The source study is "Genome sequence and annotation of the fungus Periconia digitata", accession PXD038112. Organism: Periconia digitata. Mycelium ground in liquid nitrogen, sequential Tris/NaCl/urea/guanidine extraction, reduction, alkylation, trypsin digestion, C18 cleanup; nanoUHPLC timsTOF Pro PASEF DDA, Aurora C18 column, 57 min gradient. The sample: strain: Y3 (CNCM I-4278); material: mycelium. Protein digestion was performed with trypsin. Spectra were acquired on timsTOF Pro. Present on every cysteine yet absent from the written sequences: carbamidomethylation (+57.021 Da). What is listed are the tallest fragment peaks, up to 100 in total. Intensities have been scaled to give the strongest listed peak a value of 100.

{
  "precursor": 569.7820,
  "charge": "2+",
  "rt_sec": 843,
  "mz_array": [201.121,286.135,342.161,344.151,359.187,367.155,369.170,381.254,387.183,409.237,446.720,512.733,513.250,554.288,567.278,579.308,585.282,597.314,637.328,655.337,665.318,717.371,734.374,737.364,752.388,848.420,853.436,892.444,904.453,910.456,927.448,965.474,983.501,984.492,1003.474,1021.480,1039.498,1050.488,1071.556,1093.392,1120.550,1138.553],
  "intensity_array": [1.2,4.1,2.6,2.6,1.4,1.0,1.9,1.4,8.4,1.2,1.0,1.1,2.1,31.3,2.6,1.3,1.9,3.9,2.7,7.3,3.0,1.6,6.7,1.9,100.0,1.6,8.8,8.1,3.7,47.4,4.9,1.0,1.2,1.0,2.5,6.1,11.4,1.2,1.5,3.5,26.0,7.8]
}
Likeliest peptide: VEGTPTPITSH
Estimated confidence: secure, 99%
Lower-ranked matches: none close
Mods: none
Calculated mass: 1137.5666 Da
Share of listed intensity explained: 77%
Bonds covered: 8 of 10
Protein's organism: Periconia digitata
Peptide ends: one end was not made by the enzyme
Order not fixed by the main ion series: P7-I8, T9-S10
Peak labels: a2 = 201.121, b3 = 286.135, y3 = 344.151, a4 = 359.187, b4-18 = 369.170, b4 = 387.183, y9-18^2+ = 446.720, y5 = 554.288, b6-18 = 567.278, b6 = 585.282, y6-18 = 637.328, y6 = 655.337, y7-18 = 734.374, y7 = 752.388, y8 = 853.436, y9-18 = 892.444, y9 = 910.456, b10 = 983.501, y10-18 = 1021.480, y10 = 1039.498